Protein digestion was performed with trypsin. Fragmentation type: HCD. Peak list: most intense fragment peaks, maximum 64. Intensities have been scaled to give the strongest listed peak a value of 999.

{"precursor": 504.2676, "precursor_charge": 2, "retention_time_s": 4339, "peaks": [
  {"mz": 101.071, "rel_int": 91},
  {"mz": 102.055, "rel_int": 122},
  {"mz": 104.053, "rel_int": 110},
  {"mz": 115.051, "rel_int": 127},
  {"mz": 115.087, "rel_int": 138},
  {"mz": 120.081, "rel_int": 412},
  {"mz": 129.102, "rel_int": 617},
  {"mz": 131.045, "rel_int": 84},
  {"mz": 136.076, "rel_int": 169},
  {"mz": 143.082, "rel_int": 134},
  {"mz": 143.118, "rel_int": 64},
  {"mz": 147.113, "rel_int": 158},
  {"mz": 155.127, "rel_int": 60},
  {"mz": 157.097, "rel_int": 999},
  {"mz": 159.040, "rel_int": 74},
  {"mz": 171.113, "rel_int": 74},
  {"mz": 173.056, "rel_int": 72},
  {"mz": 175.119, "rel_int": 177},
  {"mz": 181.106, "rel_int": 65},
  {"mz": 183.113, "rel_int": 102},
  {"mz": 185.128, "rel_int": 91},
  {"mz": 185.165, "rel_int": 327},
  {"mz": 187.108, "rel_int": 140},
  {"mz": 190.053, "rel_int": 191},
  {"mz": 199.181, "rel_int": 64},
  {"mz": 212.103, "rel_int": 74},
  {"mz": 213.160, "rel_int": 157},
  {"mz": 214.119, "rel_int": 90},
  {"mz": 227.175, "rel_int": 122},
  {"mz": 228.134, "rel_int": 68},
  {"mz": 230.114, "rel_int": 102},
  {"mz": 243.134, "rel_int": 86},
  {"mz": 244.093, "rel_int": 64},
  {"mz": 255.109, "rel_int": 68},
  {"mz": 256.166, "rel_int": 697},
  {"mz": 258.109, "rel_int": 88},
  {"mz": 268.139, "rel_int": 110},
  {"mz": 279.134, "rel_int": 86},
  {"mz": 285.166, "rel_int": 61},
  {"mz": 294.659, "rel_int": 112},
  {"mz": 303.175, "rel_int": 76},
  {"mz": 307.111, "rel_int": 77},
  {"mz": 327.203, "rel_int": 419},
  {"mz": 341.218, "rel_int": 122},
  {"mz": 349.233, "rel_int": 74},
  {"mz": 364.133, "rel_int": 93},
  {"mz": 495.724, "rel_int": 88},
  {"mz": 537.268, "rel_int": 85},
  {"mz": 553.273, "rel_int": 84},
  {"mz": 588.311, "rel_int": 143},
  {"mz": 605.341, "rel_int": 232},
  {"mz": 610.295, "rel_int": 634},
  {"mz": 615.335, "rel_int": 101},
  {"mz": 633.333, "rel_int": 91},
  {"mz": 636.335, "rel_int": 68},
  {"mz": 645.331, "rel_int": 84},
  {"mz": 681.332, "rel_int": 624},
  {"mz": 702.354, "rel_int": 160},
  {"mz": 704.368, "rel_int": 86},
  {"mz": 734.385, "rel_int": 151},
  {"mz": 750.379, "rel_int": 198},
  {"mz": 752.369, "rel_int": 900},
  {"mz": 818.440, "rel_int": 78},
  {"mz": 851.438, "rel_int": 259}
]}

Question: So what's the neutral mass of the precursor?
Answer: A neutral mass of 1006.521 Da follows from (m/z − 1.00728) × 2.

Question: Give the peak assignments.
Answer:
mz,ion
101.071,immonium Q
115.087,int. AA-CO
129.102,a1
136.076,immonium Y
143.082,int. AA
143.118,int. VA-CO
157.097,b1
171.113,int. VA
175.119,y1
256.166,b2
285.166,y2-H2O
303.175,y2
327.203,b3
553.273,y4
610.295,y5
681.332,y6
752.369,y7
851.438,y8

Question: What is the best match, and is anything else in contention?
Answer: {"(carb)-LVAAGSYQR": "99%"}

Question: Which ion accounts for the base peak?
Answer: The signal at m/z 157.097 corresponds to b1, namely the first residue (L), charge 1+.

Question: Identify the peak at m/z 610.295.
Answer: The ion observed at m/z 610.295 is y5. It represents the last 5 residues (GSYQR), charge 1+.